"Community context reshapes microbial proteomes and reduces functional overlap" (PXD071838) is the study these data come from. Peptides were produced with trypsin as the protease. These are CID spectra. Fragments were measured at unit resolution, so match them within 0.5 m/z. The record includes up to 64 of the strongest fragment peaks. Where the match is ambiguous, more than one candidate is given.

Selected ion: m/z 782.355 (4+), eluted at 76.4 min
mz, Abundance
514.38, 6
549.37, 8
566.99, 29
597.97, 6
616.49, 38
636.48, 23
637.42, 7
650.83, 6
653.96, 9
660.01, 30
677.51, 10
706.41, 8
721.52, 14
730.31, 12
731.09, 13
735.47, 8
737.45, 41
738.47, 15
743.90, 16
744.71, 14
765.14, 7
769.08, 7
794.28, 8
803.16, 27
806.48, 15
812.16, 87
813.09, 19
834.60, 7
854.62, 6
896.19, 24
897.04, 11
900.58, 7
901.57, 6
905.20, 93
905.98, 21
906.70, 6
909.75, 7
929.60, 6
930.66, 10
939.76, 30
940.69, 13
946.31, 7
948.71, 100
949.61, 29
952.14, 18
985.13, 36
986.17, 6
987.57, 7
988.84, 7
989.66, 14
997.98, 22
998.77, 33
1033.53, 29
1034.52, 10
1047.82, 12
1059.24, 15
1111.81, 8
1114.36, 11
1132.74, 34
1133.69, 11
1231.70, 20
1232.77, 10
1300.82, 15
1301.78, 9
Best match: VADDLYEVQVVSWYDNENSYTSQM(ox)VR (0.99)
Calculated mass: 3125.3924 Da; Intensity explained: 51%; Backbone bonds with an ion: 15 of 25; Observed mass: 3125.391 Da; Residues whose order the peaks leave open: V1-L5, D15-N18, Q23-R26
Peaks accounted for: y4 = 549.37, y5 = 636.48, y6 = 737.45, y7 = 900.58, y8 = 987.57, y13^2 = 812.16, y14^2 = 905.20, y15^2 = 948.71, y16^2 = 997.98, y17^2 = 1047.82, y18^2 = 1111.81, b5 = 514.38, b6 = 677.51, b7 = 806.48, b9 = 1033.53, b10 = 1132.74, b11 = 1231.70, b14^2 = 834.60, b19^2 = 1114.36, b13-18^2 = 743.90, y5+i = 637.42, y6+i = 738.47, b9+i = 1034.52, b10+i = 1133.69, b11+i = 1232.77